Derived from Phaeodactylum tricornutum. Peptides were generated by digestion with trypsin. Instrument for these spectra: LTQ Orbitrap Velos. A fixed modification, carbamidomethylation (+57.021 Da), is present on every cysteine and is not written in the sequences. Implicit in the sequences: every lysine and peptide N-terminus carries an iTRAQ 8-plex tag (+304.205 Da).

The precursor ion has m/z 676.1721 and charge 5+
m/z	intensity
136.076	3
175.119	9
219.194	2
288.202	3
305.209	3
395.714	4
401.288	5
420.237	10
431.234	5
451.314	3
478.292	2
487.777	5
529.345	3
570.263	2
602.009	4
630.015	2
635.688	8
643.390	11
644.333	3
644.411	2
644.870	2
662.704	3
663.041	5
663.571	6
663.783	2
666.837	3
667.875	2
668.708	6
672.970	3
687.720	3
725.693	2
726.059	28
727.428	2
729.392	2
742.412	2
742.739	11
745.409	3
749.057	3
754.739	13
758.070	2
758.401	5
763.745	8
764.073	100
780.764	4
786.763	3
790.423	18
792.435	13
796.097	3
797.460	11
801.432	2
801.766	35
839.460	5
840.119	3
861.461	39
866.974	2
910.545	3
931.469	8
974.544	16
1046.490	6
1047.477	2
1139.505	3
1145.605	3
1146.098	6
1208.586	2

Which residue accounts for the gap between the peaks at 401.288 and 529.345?
They sit 128.057 apart, and that matches glutamine (Q) (residue mass 128.059).

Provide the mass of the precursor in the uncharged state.
That works out to 3375.824 Da: (m/z − 1.00728) × 5.

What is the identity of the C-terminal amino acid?
R (arginine).

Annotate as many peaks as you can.
b_16^3 = 764.073, y_7 = 861.461, b_17^3 = 801.766, b_15^3 = 726.059, y_6 = 790.423, y_8 = 974.544, y_7-CH4SO = 797.460, y_5 = 643.390, y_1 = 175.119, b_12^3 = 635.688, b_13^3 = 668.708, b_16^2+i = 1146.098, y_8^2 = 487.777, y_7^2 = 431.234, y_3 = 401.288, b_18^3 = 839.460, y_6^2 = 395.714, b_11^3 = 602.009, y_4 = 529.345, y_8-CH4SO = 910.545, y_2 = 288.202, b_14^3 = 687.720, b_16^2 = 1145.605, b_10^2 = 866.974, b_3^2 = 478.292

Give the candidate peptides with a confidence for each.
KAM[Oxidation]VQGNELHATVGDNILAM[Oxidation]NQLIR 99%